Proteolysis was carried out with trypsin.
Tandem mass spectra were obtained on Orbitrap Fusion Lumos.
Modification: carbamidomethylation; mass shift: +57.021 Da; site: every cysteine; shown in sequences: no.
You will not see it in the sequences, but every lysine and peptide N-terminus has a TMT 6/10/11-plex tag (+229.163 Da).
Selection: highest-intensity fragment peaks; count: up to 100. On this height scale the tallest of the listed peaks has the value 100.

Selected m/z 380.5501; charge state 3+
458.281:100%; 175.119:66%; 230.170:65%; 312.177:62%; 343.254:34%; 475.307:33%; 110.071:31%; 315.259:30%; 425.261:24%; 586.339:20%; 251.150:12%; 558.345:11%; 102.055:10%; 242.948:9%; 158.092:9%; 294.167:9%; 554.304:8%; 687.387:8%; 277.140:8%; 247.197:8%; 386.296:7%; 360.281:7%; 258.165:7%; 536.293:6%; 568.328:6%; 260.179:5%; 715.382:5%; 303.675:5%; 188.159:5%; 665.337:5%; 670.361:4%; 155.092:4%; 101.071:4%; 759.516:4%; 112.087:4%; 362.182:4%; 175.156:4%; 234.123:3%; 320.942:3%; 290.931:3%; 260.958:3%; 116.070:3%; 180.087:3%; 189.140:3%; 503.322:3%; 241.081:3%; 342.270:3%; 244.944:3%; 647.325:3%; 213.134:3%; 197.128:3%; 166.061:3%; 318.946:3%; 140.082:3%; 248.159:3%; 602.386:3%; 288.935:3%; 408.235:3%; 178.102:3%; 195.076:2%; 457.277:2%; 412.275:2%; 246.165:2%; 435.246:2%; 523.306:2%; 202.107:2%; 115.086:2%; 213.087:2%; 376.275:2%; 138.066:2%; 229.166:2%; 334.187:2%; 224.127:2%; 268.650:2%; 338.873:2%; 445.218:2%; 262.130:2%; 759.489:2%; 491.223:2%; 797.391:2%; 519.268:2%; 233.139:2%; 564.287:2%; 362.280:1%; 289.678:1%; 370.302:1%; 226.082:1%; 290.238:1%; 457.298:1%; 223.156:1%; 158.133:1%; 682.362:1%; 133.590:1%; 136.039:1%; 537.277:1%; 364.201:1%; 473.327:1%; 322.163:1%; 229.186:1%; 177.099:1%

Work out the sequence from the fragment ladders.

Neutral mass 1138.628 Da (precursor m/z 380.5501, 3+).

y series, read from the C-terminus, starting from water plus a proton (19.018):
y1 175.119: +156.101 = R
y2 312.177: +137.058 = H
y3 425.261: +113.084 = L/I
y4 554.304: +129.043 = E
y5 682.362: +128.058 = Q
y6 797.391: +115.029 = D
Between the last y ion and the whole peptide (MH+): 342.24 = L/I with the terminal +229.16

b ladder (N-terminus first), start = proton (1.007):
b1 343.254: +342.247 = L/I with the terminal +229.16
b2 458.281: +115.027 = D
b3 586.339: +128.058 = Q
b4 715.382: +129.043 = E
Going from the last b ion to the whole peptide (MH+ minus water): 406.24 = a gap of unknown composition

It matches IDQELHR, which is 1138.630 Da by calculation. These steps cannot tell L from I.

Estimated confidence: 99%
Fragment annotation: imm(Q) at 101.07 | imm(E) at 102.06 | imm(H) at 110.07 | imm(R-NH3) at 112.09 | y1-NH3 at 158.09 | y1 at 175.12 | y3++ at 213.13 | internal-LH-CO at 223.16 | intact tag at 230.17 | internal-LH at 251.15 | y4-H2O++ at 268.65 | y2-H2O at 294.17 | y2 at 312.18 | a1 at 315.26 | b1 at 343.25 | y3-NH3 at 408.24 | y3 at 425.26 | b2 at 458.28 | y4-H2O at 536.29 | y4-NH3 at 537.28 | y4 at 554.30 | a3 at 558.35 | b3-H2O at 568.33 | b3 at 586.34 | y5-NH3 at 665.34 | y5 at 682.36 | a4 at 687.39 | b4 at 715.38 | y6 at 797.39